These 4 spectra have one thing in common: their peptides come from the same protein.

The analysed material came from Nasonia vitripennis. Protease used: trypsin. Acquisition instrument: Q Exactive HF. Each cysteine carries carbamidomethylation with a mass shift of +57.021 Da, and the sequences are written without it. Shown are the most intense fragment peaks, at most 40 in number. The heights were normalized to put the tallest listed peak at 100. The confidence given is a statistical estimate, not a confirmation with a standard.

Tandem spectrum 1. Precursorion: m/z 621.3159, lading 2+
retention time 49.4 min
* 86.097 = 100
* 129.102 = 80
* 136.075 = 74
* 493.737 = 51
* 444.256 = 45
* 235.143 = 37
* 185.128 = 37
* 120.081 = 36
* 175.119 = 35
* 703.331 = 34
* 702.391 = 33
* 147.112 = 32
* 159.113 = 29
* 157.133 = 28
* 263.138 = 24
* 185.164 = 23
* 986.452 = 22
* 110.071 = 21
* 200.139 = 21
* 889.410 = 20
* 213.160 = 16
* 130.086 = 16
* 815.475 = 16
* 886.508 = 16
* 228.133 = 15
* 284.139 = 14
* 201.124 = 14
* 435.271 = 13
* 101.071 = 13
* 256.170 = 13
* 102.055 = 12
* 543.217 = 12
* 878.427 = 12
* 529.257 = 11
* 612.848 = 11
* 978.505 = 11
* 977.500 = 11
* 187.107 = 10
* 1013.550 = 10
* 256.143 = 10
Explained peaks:
86.097,L/I immonium
157.133,a2
175.119,y1
185.128,b2
444.256,y4
493.737,y9++
529.257,y10++
543.217,int(PWGSD)
703.331,y7
889.410,y8
Plausible peptides: {"AIAPWGSDPATR": "high"}

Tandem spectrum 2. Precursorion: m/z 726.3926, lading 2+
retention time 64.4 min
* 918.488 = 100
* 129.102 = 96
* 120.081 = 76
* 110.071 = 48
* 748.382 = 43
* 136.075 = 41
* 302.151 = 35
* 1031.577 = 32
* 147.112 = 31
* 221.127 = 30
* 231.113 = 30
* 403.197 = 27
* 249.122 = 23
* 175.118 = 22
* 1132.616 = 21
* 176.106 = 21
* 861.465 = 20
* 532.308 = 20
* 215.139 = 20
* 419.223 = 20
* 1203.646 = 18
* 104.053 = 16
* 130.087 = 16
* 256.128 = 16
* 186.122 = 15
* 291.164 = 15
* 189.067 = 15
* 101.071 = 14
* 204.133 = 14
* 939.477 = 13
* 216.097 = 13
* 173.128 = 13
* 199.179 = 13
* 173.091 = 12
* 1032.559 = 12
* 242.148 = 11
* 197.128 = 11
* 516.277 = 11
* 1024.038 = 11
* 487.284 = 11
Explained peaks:
101.071,Q immonium
120.081,F immonium
129.102,y1-H2O
130.087,y1-NH3
147.112,y1
173.091,int(TA)
186.122,y2-H2O
197.128,int(TL-H2O)
204.133,y2
215.139,int(TL)
216.097,int(QS)
221.127,a2
231.113,b2-H2O
242.148,int(IQ)
249.122,b2
291.164,y3
302.151,b3-H2O
403.197,b4-H2O
419.223,y4
516.277,b5-H2O
532.308,y5
748.382,y7
861.465,y8
918.488,y9
1031.577,y10
1132.616,y11
1203.646,y12
Plausible peptides: {"FTATLGITDIQSGK": "high"}

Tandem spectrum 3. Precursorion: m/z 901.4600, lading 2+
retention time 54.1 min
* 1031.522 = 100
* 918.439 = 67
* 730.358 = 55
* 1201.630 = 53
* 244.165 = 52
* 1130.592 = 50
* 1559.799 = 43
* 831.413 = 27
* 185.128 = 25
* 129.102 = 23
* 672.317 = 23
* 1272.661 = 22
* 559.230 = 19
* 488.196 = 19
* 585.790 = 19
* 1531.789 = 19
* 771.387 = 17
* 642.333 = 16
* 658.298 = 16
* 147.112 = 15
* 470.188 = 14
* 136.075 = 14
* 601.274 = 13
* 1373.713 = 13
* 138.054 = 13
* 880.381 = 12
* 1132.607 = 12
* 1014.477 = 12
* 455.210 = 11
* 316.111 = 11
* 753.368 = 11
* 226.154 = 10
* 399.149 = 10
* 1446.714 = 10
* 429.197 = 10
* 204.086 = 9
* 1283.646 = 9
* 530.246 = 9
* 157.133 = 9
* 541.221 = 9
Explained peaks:
129.102,y1-H2O
147.112,y1
157.133,a2
185.128,b2
316.111,int(AED)
429.197,b4
455.210,int(PEEV)
530.246,b5
672.317,b7
730.358,y6
753.368,b8-H2O
771.387,b8
831.413,y7
918.439,y8
1031.522,y9
1130.592,y10
1201.630,y11
1272.661,y12
1373.713,y13
Plausible peptides: {"IAEDTAAVISTPEEVEK": "high"}

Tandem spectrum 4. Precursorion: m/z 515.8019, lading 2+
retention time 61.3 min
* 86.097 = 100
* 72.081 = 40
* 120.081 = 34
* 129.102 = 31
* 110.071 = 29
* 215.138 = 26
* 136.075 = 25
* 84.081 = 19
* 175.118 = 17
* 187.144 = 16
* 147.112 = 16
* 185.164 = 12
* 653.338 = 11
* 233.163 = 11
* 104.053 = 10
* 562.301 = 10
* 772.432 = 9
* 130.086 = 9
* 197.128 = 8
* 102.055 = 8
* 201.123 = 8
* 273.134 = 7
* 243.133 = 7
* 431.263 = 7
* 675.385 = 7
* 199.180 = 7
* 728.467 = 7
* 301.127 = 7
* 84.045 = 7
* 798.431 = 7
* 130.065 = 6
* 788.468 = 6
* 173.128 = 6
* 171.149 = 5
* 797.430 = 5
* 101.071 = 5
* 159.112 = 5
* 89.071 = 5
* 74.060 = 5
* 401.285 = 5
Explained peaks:
72.081,V immonium
84.045,E-H2O immonium
84.081,K-NH3 immonium
86.097,L/I immonium
102.055,a1
104.053,M immonium
129.102,y1-H2O
130.086,y1-NH3
147.112,y1
215.138,a2
243.133,b2
431.263,y5
562.301,y6
675.385,y7
788.468,y8
Plausible peptides: {"EILLMGGAVK": "high"}

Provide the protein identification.
Poly [ADP-ribose] polymerase (A0A7M7GCP0).

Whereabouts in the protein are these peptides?
EILLMGGAVK (401-410), IAEDTAAVISTPEEVEK (413-429), AIAPWGSDPATR (468-479), FTATLGITDIQSGK (534-547).

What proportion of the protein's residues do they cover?
Sequence coverage is 5% (53 of 992 residues).